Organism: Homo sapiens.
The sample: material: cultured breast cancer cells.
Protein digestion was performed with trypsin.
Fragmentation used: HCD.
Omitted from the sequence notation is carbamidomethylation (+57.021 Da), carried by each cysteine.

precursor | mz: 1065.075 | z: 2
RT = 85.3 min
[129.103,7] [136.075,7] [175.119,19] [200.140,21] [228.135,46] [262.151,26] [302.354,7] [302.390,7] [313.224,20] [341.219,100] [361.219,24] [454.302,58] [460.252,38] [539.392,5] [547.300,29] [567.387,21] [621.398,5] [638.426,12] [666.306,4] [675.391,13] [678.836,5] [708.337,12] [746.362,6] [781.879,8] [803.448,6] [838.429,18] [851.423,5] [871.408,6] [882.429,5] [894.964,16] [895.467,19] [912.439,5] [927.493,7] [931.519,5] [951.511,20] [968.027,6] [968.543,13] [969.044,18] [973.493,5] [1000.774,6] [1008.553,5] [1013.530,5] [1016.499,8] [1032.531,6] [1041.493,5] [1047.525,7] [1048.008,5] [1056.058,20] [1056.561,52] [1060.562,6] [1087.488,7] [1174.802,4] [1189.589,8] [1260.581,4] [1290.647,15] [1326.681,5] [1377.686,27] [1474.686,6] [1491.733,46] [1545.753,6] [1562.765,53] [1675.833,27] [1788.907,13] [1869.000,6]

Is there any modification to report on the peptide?
No modifications to list.

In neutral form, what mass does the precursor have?
That works out to 2128.135 Da: (m/z − 1.00728) × 2.

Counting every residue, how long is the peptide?
It has 18 residues.

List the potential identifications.
NLLLLANSTEEQQKWVSR
Assignment confidence: 99%

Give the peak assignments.
| m/z | ion |
|---|---|
| 175.119 | y1 |
| 200.140 | a2 |
| 228.135 | b2 |
| 262.151 | y2 |
| 313.224 | a3 |
| 341.219 | b3 |
| 361.219 | y3 |
| 454.302 | b4 |
| 539.392 | a5 |
| 547.300 | y4 |
| 567.387 | b5 |
| 621.398 | b6-NH3 |
| 638.426 | b6 |
| 675.391 | y5 |
| 746.362 | y12++ |
| 781.879 | y13++ |
| 803.448 | y6 |
| 838.429 | y14++ |
| 894.964 | y15++ |
| 895.467 | y15++ isotope |
| 931.519 | y7 |
| 951.511 | y16++ |
| 1056.058 | parent-H2O++ |
| 1056.561 | parent-NH3++ |
| 1060.562 | y8 |
| 1189.589 | y9 |
| 1290.647 | y10 |
| 1326.681 | b12 |
| 1377.686 | y11 |
| 1474.686 | y12-NH3 |
| 1491.733 | y12 |
| 1545.753 | y13-NH3 |
| 1562.765 | y13 |
| 1675.833 | y14 |
| 1788.907 | y15 |

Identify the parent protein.
Rho-associated protein kinase 2 (ROCK2, O75116), residues 1326 to 1343.

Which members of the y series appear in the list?
y1, y2, y3, y4, y5, y6, y7, y8, y9, y10, y11, y12, y13, y14, y15 and y16.